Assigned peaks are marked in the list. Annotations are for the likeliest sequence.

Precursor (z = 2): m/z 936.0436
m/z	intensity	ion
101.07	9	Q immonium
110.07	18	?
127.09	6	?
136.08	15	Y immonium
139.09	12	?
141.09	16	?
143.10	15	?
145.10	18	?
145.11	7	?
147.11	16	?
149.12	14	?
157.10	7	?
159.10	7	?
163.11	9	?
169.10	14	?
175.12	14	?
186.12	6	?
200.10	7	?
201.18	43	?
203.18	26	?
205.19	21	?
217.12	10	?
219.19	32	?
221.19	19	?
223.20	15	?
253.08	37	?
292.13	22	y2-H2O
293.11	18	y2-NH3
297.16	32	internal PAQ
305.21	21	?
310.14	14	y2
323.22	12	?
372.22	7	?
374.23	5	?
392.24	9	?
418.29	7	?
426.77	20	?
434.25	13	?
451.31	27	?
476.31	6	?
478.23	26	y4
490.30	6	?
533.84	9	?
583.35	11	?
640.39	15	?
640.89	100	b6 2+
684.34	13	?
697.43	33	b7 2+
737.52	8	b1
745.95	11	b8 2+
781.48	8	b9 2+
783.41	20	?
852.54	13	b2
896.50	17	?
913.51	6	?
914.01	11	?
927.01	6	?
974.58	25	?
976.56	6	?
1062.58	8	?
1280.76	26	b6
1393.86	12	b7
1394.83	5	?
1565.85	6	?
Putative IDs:
1. [+304.2054]-K[+304.2054]DITVDLPAQY (secure, 99%)
Calculated mass: 1870.0661 Da
Precursor error: +3.5 ppm
Explained intensity: 34%
Cleavages seen: 6 of 10
Species: Penaeus vannamei
Order not shown by the fragments: I3-D6, Q10-Y11

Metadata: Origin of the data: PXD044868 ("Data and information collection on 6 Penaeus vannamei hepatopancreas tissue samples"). Sample origin: Penaeus vannamei. Recorded for this sample: material: hepatopancreas; treatment: white spot syndrome virus infection; time: 12 h post infection. Digestion was done with trypsin. Mass spectrometer: Q Exactive HF.